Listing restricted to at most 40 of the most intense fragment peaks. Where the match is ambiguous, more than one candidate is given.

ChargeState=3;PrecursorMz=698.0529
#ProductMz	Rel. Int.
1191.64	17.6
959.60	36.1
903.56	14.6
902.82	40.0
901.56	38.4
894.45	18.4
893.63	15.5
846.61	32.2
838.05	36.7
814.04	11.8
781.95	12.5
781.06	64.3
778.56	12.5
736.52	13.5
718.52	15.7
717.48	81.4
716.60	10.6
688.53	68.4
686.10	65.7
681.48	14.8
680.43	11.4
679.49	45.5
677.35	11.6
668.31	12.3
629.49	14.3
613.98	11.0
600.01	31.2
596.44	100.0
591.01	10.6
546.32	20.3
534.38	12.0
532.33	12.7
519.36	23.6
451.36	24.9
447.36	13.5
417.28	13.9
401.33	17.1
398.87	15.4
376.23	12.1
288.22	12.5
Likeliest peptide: (+304.21)-TLPTPSPEAYQAMLLR (confidence 99%)
Elemental formula: C88[13C]7H155N21[15N]2O27S; Monoisotopic mass: 2091.1359 Da; Matched intensity: 70%; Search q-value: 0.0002
Identified fragments: 288.22 y2, 401.33 y3, 451.36 b6^2+, 519.36 b2, 532.33 y4, 591.01 b9-H2O^2+, 596.44 y10^2+, 600.01 b9^2+, 679.49 y12-H2O^2+, 681.48 b10^2+, 688.53 y12^2+, 717.48 b4, 718.52 b4 isotope, 736.52 b11-H2O^2+, 778.56 y14-H2O^2+, 781.06 b12^2+, 846.61 b13^2+, 894.45 y7, 901.56 b6, 902.82 b14^2+, 959.60 b15^2+, 1191.64 y10

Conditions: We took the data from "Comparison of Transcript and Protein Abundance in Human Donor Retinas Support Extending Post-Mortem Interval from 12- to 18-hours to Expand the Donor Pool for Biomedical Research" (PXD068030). organism=Homo sapiens. Recorded for this sample: material: retina (macular punch inferior to fovea); mixed in multiplex: post-mortem interval 12 h and 18 h, 7 donors; fraction: high pH fraction 29% acetonitrile. The protein sample was treated with trypsin for digestion. Spectra from Orbitrap Eclipse, fragmentation method CID. Fragment m/z values are accurate only to about 0.5.